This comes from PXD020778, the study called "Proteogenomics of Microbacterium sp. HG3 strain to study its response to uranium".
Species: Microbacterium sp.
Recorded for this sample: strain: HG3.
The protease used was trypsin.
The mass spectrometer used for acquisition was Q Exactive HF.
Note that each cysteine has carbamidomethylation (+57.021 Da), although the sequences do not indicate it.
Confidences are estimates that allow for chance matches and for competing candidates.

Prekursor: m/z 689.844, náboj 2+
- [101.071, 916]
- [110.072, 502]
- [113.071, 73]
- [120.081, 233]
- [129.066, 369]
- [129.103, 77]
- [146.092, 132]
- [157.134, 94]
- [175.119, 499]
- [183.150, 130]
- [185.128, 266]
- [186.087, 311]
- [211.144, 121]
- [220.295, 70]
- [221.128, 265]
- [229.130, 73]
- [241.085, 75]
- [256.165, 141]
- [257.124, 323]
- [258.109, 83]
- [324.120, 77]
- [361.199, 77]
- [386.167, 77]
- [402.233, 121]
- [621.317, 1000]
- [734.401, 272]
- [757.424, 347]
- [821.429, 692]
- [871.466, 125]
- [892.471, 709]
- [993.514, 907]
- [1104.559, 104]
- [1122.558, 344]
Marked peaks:
  175.119 y1+
  361.199 y2+
  621.317 y4+
  734.401 y5+
  821.429 y6+
  892.471 y7+
  993.514 y8+
  1122.558 y9+
  129.066 b2+
  257.124 b3+
  386.167 b4+
  101.071 a2+
  229.130 a3+
  183.150 LP-CO internal
  186.087 GQ internal
  211.144 LP internal
  258.109 QE internal
Best candidate: AGQETASLPYWR - almost certain, 99%
Modified residues: none | Chemical formula: C62H91N17O19 | Intensity explained: 72% | Bonds covered: 9 of 11 | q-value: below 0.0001 | Observed mass: 1377.673 Da | Order not fixed by the main ion series: A1-G2, P9-Y10